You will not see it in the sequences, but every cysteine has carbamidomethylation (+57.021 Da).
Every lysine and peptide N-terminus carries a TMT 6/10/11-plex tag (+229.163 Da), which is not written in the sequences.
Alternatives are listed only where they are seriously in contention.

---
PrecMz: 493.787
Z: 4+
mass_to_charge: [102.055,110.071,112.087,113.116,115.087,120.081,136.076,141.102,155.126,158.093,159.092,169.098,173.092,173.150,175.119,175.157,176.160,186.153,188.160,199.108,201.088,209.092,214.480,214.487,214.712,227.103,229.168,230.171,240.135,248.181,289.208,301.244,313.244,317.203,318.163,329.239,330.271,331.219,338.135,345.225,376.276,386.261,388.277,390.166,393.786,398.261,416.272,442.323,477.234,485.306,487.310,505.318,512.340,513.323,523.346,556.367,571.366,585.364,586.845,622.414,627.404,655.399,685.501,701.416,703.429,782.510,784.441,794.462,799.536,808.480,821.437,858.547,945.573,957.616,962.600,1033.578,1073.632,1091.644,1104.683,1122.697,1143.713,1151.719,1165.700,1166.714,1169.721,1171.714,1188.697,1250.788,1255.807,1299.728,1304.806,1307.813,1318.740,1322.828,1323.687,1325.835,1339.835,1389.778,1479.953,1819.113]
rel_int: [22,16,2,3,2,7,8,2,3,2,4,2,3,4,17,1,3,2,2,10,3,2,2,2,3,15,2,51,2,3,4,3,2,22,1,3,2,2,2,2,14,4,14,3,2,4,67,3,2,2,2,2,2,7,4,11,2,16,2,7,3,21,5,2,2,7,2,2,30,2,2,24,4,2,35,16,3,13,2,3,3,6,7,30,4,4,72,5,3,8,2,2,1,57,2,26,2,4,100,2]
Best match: SVPAAEPEYPKGIR (very high)
Elemental formula: C84[13C]8H148N20[15N]2O25
Theoretical neutral mass: 1971.1195 Da
Intensity explained: 46%
Cleavages seen: 10 of 13
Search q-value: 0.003
Protein: Adenylate kinase 2, mitochondrial (AK2, P54819)
Protein positions: 4-17
Precursor neutral mass: 1971.119 Da
Order taken from the database: P10-K11, G12-I13
Ions assigned: immonium E at 102.055, immonium R-NH3 at 112.087, immonium Y at 136.076, y_1-NH3 at 158.093, y_1 at 175.119, tag ion at 230.171, internal PAA at 240.135, a_1 at 289.208, b_1 at 317.203, y_3 at 345.225, a_2 at 388.277, internal PEY at 390.166, b_2-H2O at 398.261, b_2 at 416.272, internal PKG at 512.340, b_3 at 513.323, a_5 at 627.404, b_5 at 655.399, y_5-NH3 at 782.510, b_6 at 784.441, y_5 at 799.536, y_6-NH3 at 945.573, y_6 at 962.600, y_7-H2O at 1073.632, y_7 at 1091.644, y_8 at 1188.697, y_9-H2O at 1299.728

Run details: Taxonomy: Homo sapiens. Sample conditions: strain: iPSC line with NKX2-1 GFP and SFTPC tdTomato reporters; material: iPSC-derived alveolar epithelial type 2 cells; genotype: doxycycline-inducible KRAS G12D in AAVS1; extract: whole proteome; tmt mix: doxycycline vs vehicle. Digested with trypsin. The peptides were measured on Q Exactive HF-X. Peaks come from MaxQuant's processed lists, in which most multiply charged fragments are given as 1+.